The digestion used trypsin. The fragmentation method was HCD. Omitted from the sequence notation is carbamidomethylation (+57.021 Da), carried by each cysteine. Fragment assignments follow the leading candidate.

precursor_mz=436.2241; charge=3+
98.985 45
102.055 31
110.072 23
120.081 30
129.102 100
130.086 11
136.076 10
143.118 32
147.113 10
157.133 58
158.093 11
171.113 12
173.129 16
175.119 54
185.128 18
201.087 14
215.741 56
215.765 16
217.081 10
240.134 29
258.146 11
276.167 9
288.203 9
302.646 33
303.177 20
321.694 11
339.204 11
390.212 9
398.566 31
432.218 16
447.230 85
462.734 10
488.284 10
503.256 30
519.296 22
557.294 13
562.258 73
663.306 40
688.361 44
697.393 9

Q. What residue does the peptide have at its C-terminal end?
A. The residue is arginine (R).

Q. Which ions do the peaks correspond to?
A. y1 +R (175.119); y2 +T (276.167); y3 +N (390.212); y4 +G (447.230); y5 +D (562.258); y6 +T (663.306); y8++ +SL (432.218); b2 +EK (258.146); y1-NH3 (158.093); b2-H2O (240.134); b3-H2O (339.204); a1 (102.055)

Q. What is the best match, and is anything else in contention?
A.
  EKVSSLTDGNTR (0.99)